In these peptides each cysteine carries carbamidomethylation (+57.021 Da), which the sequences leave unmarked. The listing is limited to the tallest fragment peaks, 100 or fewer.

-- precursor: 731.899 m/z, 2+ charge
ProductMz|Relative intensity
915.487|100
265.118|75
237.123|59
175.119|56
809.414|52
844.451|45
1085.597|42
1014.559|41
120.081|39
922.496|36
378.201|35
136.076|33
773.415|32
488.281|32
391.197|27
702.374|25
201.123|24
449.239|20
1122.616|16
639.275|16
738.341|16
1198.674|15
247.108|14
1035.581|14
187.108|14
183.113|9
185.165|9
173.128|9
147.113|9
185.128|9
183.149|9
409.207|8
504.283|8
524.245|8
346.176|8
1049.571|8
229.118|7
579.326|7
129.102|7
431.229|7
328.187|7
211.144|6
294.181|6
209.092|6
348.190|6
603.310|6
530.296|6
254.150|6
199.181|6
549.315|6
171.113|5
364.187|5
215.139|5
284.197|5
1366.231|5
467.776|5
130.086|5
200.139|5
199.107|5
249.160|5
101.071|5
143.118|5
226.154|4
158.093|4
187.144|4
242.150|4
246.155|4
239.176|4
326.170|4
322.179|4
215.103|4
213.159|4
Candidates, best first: {"TYLAVAAAVDALER": "99%"}
Modifications: none; Molecular formula: C65H107N17O21; Theoretical neutral mass: 1461.7827 Da; Share of listed intensity explained: 60%; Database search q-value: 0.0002
Explained peaks:
915.487 y9
265.118 b2
237.123 a2
175.119 y1
844.451 y8
1085.597 y11
1014.559 y10
378.201 b3
136.076 Y immonium
773.415 y7
488.281 y4
702.374 y6
449.239 b4
1198.674 y12
247.108 b2-18
187.108 int. VD-28
185.128 int. LA
431.229 b4-18
348.190 int. YLA
603.310 y5
530.296 b5-18
171.113 int. AV
284.197 int. LAV
143.118 int. AV-28
158.093 y1-17
242.150 int. AVA
215.103 int. VD

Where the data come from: Proteolysis was carried out with trypsin. Instrument: Q Exactive HF.